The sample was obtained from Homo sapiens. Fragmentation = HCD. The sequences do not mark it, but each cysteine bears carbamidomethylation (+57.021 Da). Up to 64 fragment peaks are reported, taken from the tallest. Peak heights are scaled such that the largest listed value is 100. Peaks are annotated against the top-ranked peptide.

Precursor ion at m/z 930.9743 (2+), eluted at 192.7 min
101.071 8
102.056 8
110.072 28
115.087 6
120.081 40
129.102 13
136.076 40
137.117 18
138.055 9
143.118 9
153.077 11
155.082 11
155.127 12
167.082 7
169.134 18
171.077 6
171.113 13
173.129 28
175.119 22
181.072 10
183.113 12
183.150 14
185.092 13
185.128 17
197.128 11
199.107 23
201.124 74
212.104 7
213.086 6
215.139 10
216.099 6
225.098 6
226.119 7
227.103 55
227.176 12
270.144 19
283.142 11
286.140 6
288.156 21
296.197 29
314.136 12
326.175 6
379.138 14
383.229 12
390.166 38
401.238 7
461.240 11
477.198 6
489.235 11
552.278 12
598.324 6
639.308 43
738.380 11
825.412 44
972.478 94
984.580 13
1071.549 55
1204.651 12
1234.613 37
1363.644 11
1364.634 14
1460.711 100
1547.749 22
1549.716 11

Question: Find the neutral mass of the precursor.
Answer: Multiplying (m/z − 1.00728) by 2 gives a neutral mass of 1859.934 Da.

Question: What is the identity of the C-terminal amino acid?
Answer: Glutamate [E].

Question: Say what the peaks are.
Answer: 552.278 is y4, 639.308 is y5 +S, 738.380 is y6 +V, 825.412 is y7 +S, 972.478 is y8 +F, 1071.549 is y9 +V, 1234.613 is y10 +Y, 1363.644 is y11 +E, 1460.711 is y12 +P, 1547.749 is y13 +S, 201.124 is b2 +IS, 401.238 is b4 +LS, 183.113 is b2-H2O, 296.197 is b3-H2O, 383.229 is b4-H2O, 173.129 is a2, 167.082 is int(SP-H2O), 185.092 is int(SP), 199.107 is int(PE-CO), 227.103 is int(PE), 270.144 is int(SLS-H2O), 288.156 is int(SLS), 314.136 is int(SPE), 390.166 is int(PEY), 477.198 is int(SPEY), 489.235 is int(PEYV), 102.056 is E immonium, 120.081 is F immonium, 136.076 is Y immonium

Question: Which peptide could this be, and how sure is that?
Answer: ISLSPEYVFSVSTFRE, very high, 99%

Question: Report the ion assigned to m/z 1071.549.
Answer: m/z 1071.549 is y9: the last 9 residues (VFSVSTFRE), charge 1+.

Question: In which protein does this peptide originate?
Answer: Collagen alpha-3(VI) chain (COL6A3, P12111), residues 1381 to 1396.